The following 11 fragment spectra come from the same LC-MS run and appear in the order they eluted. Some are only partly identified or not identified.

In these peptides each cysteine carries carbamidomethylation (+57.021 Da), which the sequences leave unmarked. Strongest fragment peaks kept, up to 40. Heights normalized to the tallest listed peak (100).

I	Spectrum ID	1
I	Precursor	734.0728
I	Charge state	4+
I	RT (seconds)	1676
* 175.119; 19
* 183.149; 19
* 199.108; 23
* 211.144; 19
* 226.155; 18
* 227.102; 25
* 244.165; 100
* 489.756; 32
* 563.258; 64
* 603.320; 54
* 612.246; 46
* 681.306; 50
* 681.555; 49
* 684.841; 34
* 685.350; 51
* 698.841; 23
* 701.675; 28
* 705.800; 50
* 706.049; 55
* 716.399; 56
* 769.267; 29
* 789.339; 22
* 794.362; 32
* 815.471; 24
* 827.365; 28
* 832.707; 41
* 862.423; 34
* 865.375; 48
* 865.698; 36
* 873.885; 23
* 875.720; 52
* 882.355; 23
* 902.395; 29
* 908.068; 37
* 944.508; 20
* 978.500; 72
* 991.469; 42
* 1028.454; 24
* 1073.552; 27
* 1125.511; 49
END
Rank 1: LPEN[Deamidated]GGNRAEDSS[Phospho]EGHEEEVLGGRGEK
Certainty: 0.40
Could also be: LPENGGNRAEDS[Phospho]SEGHEEEVLGGRGEK at M+1 - 0.25; LPENGGNRAEDSS[Phospho]EGHEEEVLGGRGEK at M+1 - 0.15; LPENGGN[Deamidated]RAEDSS[Phospho]EGHEEEVLGGRGEK - 0.10
Species: Mus musculus
Matched peaks for the first candidate:
m/z 183.15: a2+
m/z 211.14: b2+
m/z 603.32: y6+
m/z 698.84: y13++
m/z 705.80: y26++++
m/z 706.05: y26++++ isotope
m/z 716.40: y7+
m/z 815.47: y8+
m/z 865.38: y24+++
m/z 944.51: y9+
m/z 1073.55: y10+

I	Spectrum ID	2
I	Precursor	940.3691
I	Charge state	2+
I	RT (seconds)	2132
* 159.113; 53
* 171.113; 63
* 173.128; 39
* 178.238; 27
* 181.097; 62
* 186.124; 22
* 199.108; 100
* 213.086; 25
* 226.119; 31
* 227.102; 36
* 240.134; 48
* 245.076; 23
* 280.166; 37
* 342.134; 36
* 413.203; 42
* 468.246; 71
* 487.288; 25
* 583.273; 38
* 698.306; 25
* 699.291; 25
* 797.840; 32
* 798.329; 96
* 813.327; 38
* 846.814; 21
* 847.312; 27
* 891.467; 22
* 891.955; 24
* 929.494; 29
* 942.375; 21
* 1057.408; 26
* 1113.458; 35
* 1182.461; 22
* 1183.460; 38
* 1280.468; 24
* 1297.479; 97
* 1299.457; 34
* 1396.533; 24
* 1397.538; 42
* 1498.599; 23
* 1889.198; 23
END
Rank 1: SVPTVDS[Phospho]GNEDDDSSFK at M+1
Certainty: 0.95
PTMs: phosphorylation on S7
Matched intensity: 39%
Bond coverage: 6 of 16
Species: Mus musculus
Matched peaks:
m/z 159.11: a2+
m/z 413.20: int PTVD
m/z 468.25: y4+
m/z 583.27: y5+
m/z 698.31: y6+
m/z 797.84: y15-H3PO4++
m/z 813.33: y7+
m/z 846.81: y15++
m/z 847.31: y15++ isotope
m/z 942.38: y8+
m/z 1182.46: y11-H3PO4+
m/z 1183.46: y11-H3PO4+ isotope
m/z 1297.48: y12-H3PO4+
m/z 1396.53: y13-H3PO4+
m/z 1397.54: y13-H3PO4+ isotope

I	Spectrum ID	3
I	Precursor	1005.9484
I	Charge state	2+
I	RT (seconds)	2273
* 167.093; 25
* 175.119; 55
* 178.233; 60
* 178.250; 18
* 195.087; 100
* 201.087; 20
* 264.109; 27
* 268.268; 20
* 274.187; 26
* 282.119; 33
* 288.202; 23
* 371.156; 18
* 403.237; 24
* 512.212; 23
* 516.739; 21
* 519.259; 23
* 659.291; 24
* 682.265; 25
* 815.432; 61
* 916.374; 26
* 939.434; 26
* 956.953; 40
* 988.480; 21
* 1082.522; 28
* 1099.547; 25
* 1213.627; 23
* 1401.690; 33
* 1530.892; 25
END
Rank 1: GHSETSTLS[Phospho]SQPSIDEVR at M+1
Certainty: 0.40
Could also be: GHSETSTLSS[Phospho]QPSIDEVR at M+1 - 0.40; GHSETS[Phospho]TLSSQPSIDEVR at M+1 - 0.05; GHSETST[Phospho]LSSQPSIDEVR at M+1 - 0.05
Same sequence; the site is what is uncertain.
Matched peaks for the first candidate:
m/z 167.09: a2+
m/z 175.12: y1+
m/z 195.09: b2+
m/z 264.11: b3-H2O+
m/z 274.19: y2+
m/z 282.12: b3+
m/z 512.21: b5+
m/z 815.43: y7+
m/z 1099.55: y10-H3PO4+

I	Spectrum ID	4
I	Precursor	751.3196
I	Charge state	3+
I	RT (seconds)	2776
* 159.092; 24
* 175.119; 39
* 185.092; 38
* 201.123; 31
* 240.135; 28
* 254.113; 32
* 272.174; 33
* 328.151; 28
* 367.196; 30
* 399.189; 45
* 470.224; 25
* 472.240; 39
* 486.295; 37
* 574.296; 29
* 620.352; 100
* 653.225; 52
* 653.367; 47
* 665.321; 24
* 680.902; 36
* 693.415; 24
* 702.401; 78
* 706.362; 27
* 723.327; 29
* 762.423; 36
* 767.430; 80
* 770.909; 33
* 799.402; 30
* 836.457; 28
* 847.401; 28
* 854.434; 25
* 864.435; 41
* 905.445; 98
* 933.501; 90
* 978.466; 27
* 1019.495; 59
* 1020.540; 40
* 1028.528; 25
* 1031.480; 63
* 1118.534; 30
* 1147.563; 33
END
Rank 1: EDEEY[Phospho]M[Oxidation]PIKNPNQDIYR at M+2
Certainty: 0.65
Matched peaks:
m/z 175.12: y1+
m/z 574.30: y9++
m/z 905.45: y7+
m/z 1019.50: y8+

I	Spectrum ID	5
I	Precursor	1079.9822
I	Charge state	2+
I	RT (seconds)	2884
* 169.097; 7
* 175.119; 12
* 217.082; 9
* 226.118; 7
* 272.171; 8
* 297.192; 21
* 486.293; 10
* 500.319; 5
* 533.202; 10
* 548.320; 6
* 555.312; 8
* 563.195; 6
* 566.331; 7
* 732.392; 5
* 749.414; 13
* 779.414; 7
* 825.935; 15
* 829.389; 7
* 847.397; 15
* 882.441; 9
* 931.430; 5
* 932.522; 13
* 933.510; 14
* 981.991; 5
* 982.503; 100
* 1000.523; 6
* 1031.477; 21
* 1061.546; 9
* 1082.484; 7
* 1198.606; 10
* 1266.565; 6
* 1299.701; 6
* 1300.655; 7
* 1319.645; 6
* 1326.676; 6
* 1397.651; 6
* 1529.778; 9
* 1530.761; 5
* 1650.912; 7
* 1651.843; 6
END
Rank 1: LSPAKS[Phospho]PSLS[Phospho]PSPPS[Phospho]PIEK
Certainty: 0.45
Could also be: LS[Phospho]PAKSPSLS[Phospho]PSPPS[Phospho]PIEK - 0.20; LSPAKS[Phospho]PS[Phospho]LSPSPPS[Phospho]PIEK - 0.15
Same sequence; the site is what is uncertain.
Matched peaks for the first candidate:
m/z 297.19: int PAK
m/z 486.29: y4+
m/z 555.31: y5-H3PO4+
m/z 566.33: b6-H3PO4+
m/z 749.41: y7-H3PO4+
m/z 829.39: y7-H2O+
m/z 847.40: y7+
m/z 933.51: y9-H3PO4+
m/z 1031.48: y9+
m/z 1397.65: y13-H3PO4+

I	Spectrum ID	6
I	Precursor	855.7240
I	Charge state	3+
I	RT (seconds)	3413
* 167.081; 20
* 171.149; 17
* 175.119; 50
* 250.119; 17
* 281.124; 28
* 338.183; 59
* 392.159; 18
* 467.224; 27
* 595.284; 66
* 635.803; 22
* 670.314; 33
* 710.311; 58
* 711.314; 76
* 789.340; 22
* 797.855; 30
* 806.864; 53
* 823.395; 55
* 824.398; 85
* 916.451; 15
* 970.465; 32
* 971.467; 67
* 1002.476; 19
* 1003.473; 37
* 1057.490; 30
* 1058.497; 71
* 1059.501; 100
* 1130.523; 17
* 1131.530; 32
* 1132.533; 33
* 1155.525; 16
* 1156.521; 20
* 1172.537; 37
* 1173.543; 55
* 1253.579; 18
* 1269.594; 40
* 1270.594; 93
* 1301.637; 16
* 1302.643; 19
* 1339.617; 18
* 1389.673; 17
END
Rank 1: none found

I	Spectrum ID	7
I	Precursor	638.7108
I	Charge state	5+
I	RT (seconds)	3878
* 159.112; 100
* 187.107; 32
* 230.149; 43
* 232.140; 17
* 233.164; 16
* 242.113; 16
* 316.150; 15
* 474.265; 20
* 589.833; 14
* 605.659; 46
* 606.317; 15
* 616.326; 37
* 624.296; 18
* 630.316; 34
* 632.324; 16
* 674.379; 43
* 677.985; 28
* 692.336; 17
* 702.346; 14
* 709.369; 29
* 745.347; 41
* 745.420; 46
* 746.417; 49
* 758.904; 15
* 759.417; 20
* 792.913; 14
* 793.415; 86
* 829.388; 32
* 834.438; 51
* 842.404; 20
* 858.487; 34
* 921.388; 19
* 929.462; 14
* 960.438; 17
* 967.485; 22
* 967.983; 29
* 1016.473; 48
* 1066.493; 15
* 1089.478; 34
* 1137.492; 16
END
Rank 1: FLVHRYS[Phospho]VLQQHAEADGVEALDSTSHAK at M+1
Certainty: 0.40
Could also be: FLVHRY[Phospho]SVLQQHAEADGVEALDSTSHAK at M+1 - 0.15
Same sequence; the site is what is uncertain.
Matched peaks for the first candidate:
m/z 233.16: a2+
m/z 630.32: y6+
m/z 677.99: b17+++
m/z 745.35: y7+
m/z 929.46: y9+
m/z 967.49: b17-H3PO4++
m/z 967.98: b17-H3PO4++ isotope
m/z 1016.47: b17++

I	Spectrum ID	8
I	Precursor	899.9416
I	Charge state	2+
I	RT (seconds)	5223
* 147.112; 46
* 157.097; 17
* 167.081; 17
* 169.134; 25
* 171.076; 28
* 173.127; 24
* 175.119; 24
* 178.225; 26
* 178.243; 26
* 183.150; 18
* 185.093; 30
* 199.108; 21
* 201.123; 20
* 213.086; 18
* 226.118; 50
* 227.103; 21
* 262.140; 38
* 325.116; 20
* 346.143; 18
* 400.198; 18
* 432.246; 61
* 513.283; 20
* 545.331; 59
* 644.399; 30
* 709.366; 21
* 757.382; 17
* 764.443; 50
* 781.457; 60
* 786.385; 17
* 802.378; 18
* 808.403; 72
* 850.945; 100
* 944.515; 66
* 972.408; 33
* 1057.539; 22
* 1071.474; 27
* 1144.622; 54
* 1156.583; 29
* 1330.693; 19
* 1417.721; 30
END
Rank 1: LST[Phospho]SGESLYHVLGLDK
Certainty: 0.80
Could also be: LS[Phospho]TSGESLYHVLGLDK - 0.15
Same sequence; the site is what is uncertain.
Species: Mus musculus
Matched peaks for the first candidate:
m/z 147.11: y1+
m/z 173.13: a2+
m/z 201.12: b2+
m/z 262.14: y2+
m/z 400.20: int YHV
m/z 432.25: y4+
m/z 513.28: int LYHV
m/z 545.33: y5+
m/z 644.40: y6+
m/z 709.37: y13++
m/z 757.38: b8-H3PO4+
m/z 764.44: y7-NH3+
m/z 781.46: y7+
m/z 850.95: precursor-H3PO4++
m/z 944.52: y8+
m/z 1144.62: y10+
m/z 1156.58: b11-H3PO4+
m/z 1330.69: y12+
m/z 1417.72: y13+

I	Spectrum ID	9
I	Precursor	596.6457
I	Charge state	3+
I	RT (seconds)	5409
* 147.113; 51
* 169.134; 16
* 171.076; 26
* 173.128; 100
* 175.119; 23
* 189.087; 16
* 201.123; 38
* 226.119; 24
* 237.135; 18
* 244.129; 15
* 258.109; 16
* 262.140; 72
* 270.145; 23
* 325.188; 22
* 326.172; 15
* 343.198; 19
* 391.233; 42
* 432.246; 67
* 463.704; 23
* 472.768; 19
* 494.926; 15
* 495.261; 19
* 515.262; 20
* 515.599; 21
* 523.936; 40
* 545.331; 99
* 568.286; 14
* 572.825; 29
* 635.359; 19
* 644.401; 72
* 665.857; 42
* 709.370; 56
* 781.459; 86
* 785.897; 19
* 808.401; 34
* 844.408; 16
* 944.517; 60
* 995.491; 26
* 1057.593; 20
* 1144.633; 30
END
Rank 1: SLS[Dehydrated]TSGESLYHVLGLDK
Certainty: 0.50
Could also be: SLST[Dehydrated]SGESLYHVLGLDK - 0.40
Same sequence; the site is what is uncertain.
Species: Mus musculus
Matched peaks for the first candidate:
m/z 147.11: y1+
m/z 171.08: int S[Dehydrated]T
m/z 173.13: a2+
m/z 189.09: int TS
m/z 201.12: b2+
m/z 237.14: int HV
m/z 244.13: y2-H2O+
m/z 258.11: int S[Dehydrated]TS
m/z 262.14: y2+
m/z 270.15: b3+
m/z 391.23: y7++
m/z 432.25: y4+
m/z 472.77: y8++
m/z 545.33: y5+
m/z 572.83: y10++
m/z 644.40: y6+
m/z 665.86: y12++
m/z 709.37: y13++
m/z 781.46: y7+
m/z 785.90: y15-NH3++
m/z 844.41: b9+
m/z 944.52: y8+
m/z 1144.63: y10+

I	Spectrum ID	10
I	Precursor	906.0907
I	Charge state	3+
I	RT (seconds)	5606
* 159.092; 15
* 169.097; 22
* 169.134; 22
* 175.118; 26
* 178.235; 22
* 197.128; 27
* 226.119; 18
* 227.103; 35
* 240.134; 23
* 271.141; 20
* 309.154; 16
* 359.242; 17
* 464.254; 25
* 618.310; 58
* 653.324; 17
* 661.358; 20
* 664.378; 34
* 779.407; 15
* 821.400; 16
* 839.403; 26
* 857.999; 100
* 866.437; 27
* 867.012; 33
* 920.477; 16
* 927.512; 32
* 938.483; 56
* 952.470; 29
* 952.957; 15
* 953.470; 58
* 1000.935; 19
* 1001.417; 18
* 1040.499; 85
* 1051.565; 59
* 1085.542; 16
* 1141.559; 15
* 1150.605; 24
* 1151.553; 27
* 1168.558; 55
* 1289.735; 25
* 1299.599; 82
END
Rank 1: PPETIDS[Phospho]VIVGNVM[Oxidation]QSSSDAAYLAR
Certainty: 0.75
Could also be: PPET[Phospho]IDSVIVGNVM[Oxidation]QSSSDAAYLAR - 0.15
Same sequence; the site is what is uncertain.
Species: Mus musculus
Matched peaks for the first candidate:
m/z 175.12: y1+
m/z 271.14: int VGN
m/z 359.24: y3+
m/z 664.38: y6+
m/z 779.41: y7+
m/z 821.40: b8-H3PO4+
m/z 866.44: y8+
m/z 953.47: y9+
m/z 1040.50: y10+
m/z 1168.56: y11+

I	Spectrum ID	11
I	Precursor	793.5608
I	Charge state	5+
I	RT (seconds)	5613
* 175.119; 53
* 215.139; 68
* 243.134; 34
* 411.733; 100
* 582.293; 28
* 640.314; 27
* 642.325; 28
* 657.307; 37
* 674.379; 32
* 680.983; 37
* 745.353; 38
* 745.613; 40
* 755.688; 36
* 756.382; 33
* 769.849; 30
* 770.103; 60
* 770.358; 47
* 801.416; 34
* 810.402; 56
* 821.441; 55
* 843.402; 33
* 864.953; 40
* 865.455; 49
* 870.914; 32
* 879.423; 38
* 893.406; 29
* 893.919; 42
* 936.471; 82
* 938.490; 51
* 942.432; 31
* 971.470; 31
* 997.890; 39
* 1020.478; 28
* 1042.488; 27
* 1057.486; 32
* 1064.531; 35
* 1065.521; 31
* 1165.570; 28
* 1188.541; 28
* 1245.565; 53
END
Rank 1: unassigned

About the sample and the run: The sample was obtained from Mus musculus. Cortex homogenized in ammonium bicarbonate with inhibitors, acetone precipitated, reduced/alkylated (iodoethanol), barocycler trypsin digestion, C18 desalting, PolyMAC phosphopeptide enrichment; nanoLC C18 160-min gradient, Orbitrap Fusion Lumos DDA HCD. Sample details: strain: C57; material: sensorimotor cortex homogenate; treatment: monomeric alpha-synuclein (control); time: 3 months post-injection; extract: phosphopeptide enrichment (PolyMAC). Digestion was done with trypsin. MS/MS on Orbitrap Fusion Lumos, fragmentation by HCD.